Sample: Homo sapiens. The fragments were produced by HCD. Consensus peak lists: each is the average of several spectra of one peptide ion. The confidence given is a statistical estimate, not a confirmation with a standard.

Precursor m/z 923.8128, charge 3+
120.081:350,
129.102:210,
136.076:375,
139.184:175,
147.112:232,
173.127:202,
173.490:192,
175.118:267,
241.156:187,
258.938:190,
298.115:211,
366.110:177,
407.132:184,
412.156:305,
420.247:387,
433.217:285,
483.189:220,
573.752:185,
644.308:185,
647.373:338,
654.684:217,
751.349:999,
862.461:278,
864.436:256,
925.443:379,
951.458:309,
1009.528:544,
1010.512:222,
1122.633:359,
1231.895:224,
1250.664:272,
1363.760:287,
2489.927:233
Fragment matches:
y1	147.112
y4	420.247
y7	647.373
y9	862.461
y10	1009.528
y11	1122.633
y12	1250.664
y13	1363.760
y1-H2O	129.102
internal YTM[Oxidation]	412.156
internal TM[Oxidation]AL	433.217
internal YTM[Oxidation]A	483.189
imm(F)	120.081
imm(Y)	136.076
Suggested sequence: SSPASAPIGRYTM[Oxidation]ALQIFSQGGISSVK, 0.90
Intensity explained: 47% | Backbone bonds with an ion: 8 of 26 | Source protein: Protein-glutamine gamma-glutamyltransferase E (TGM3, Q08188)